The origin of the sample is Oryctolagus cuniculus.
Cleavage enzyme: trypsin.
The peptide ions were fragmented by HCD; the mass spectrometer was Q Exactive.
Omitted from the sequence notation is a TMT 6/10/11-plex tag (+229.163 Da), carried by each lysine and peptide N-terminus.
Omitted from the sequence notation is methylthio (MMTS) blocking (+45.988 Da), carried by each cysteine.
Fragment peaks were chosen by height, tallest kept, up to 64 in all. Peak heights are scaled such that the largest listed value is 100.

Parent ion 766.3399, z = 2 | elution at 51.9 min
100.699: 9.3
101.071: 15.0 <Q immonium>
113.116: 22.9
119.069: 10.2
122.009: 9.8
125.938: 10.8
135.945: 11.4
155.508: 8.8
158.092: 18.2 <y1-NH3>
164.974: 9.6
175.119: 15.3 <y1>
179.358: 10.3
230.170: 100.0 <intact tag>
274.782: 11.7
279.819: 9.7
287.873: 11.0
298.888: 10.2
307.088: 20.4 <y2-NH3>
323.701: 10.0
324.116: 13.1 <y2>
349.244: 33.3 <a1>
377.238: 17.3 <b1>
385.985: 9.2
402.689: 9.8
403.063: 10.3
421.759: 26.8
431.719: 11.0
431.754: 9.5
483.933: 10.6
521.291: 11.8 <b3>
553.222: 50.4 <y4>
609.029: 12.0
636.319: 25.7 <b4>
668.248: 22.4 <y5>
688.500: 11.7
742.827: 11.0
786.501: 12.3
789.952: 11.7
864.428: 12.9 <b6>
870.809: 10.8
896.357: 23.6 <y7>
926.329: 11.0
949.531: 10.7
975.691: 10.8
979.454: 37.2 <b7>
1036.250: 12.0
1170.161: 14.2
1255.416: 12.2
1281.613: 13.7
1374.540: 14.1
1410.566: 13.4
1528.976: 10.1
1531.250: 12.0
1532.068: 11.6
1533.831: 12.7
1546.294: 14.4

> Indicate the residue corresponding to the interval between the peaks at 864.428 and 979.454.
Observed difference: 115.026. Matching residue: aspartate (D). Residue mass: 115.027.

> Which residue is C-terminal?
Arginine, R.

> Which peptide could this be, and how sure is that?
FSGDLDDQTCR
Posterior probability: 99%